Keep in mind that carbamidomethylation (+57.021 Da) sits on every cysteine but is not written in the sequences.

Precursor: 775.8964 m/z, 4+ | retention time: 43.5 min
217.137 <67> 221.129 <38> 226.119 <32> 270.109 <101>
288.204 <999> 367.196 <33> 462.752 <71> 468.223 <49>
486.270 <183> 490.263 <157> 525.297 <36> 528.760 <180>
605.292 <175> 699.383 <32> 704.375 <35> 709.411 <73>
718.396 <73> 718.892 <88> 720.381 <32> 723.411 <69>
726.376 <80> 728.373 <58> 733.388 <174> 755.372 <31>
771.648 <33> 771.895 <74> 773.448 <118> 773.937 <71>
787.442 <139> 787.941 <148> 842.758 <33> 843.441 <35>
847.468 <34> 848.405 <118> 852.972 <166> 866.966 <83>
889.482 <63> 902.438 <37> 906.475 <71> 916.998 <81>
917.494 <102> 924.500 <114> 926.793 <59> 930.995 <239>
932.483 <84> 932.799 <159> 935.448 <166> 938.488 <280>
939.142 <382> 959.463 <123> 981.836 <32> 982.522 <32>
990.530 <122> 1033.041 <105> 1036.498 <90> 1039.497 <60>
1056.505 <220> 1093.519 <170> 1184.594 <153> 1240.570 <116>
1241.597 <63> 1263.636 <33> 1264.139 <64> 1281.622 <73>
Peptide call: GTEPGPIRPSHRPGPPVQFGTSDKDSDLR (90%)
Monoisotopic mass: 3099.5486 Da
Precursor mass error: +2.5 ppm
Backbone bonds with an ion: 12 of 28
From protein: Protein PRRC2A (PRRC2A, P48634)
Location: 1744-1772
Taxon: Homo sapiens
Peaks accounted for:
217.137 <67> [?] 221.129 <38> [?] 226.119 <32> [?] 270.109 <101> [b3-H2O]
288.204 <999> [y2] 367.196 <33> [y6++] 462.752 <71> [?] 468.223 <49> [y8++]
486.270 <183> [?] 490.263 <157> [y4] 525.297 <36> [?] 528.760 <180> [?]
605.292 <175> [y5] 699.383 <32> [?] 704.375 <35> [?] 709.411 <73> [?]
718.396 <73> [?] 718.892 <88> [?] 720.381 <32> [b14++] 723.411 <69> [?]
726.376 <80> [?] 728.373 <58> [?] 733.388 <174> [y6] 755.372 <31> [?]
771.648 <33> [parent-NH3++++] 771.895 <74> [parent-NH3++++ M+1] 773.448 <118> [?] 773.937 <71> [?]
787.442 <139> [?] 787.941 <148> [?] 842.758 <33> [?] 843.441 <35> [?]
847.468 <34> [?] 848.405 <118> [y7] 852.972 <166> [?] 866.966 <83> [b17++]
889.482 <63> [?] 902.438 <37> [?] 906.475 <71> [?] 916.998 <81> [?]
917.494 <102> [?] 924.500 <114> [?] 926.793 <59> [?] 930.995 <239> [b18++]
932.483 <84> [?] 932.799 <159> [?] 935.448 <166> [y8] 938.488 <280> [y26+++]
939.142 <382> [?] 959.463 <123> [?] 981.836 <32> [?] 982.522 <32> [?]
990.530 <122> [?] 1033.041 <105> [b20++] 1036.498 <90> [y9] 1039.497 <60> [?]
1056.505 <220> [?] 1093.519 <170> [y10] 1184.594 <153> [b23++] 1240.570 <116> [y11]
1241.597 <63> [?] 1263.636 <33> [?] 1264.139 <64> [?] 1281.622 <73> [?]

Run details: The sample was sourced from Homo sapiens. Conditions of this sample: material: cultured colon cancer cells; method: Q Exactive LC-MS/MS. Peptides were generated by digestion with trypsin. Frag. method: HCD.